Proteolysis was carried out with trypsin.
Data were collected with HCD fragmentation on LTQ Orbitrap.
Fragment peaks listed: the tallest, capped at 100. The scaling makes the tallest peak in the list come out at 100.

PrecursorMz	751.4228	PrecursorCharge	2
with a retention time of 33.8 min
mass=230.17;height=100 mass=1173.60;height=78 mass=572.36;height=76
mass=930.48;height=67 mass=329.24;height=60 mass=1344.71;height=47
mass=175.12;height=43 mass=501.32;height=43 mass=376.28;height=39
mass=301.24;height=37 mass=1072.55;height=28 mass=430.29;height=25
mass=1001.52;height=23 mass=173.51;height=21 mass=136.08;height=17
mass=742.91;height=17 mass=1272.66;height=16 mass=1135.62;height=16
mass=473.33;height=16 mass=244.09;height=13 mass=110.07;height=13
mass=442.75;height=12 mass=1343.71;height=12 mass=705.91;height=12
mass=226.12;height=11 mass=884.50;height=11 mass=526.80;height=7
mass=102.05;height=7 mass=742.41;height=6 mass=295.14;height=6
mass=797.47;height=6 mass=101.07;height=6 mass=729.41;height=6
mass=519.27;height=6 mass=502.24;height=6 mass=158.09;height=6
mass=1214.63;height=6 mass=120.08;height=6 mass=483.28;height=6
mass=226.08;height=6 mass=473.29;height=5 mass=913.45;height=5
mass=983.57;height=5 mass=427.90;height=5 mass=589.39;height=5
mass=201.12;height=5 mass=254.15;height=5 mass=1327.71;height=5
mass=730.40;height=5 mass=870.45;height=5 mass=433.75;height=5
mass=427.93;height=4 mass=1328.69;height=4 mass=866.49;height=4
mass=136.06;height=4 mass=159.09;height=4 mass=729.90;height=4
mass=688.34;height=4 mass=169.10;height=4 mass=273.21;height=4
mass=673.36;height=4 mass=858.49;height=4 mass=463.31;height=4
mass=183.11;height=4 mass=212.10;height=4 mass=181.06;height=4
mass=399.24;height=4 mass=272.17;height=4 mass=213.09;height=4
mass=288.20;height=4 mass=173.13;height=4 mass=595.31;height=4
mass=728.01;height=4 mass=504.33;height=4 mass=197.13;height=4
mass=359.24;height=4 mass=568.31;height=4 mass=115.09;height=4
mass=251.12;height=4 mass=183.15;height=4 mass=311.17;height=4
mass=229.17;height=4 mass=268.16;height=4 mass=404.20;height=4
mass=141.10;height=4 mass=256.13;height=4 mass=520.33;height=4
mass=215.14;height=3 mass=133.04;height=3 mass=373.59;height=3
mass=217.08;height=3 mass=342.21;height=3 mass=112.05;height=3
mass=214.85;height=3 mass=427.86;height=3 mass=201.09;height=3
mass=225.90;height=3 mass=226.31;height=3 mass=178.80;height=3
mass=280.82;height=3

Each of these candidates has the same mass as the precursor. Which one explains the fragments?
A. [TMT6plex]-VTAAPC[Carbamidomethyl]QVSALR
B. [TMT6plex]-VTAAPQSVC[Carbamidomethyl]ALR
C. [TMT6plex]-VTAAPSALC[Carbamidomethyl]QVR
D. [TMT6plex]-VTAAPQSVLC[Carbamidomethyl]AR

B, sequence [TMT6plex]-VTAAPQSVC[Carbamidomethyl]ALR.

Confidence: 0.99
Peaks accounted for:
175.12: y1 +R
288.20: y2 +L
359.24: y3 +A
519.27: y4 +C[Carbamidomethyl]
930.48: y8
1001.52: y9 +A
1072.55: y10 +A
1173.60: y11 +T
329.24: b1 +[TMT6plex]-V
430.29: b2 +T
501.32: b3 +A
572.36: b4 +A
797.47: b6 +PQ
884.50: b7 +S
983.57: b8 +V
1214.63: b10 +C[Carbamidomethyl]A
158.09: y1-NH3
342.21: y3-NH3
502.24: y4-NH3
688.34: y6-NH3
913.45: y8-NH3
866.49: b7-H2O
301.24: a1
473.33: a3
742.41: parent-H2O 2+
742.91: parent-NH3 2+
141.10: AP-CO internal
169.10: AP internal
226.12: PQ internal
101.07: imm Q
133.04: imm C(cam)
230.17: cleaved tag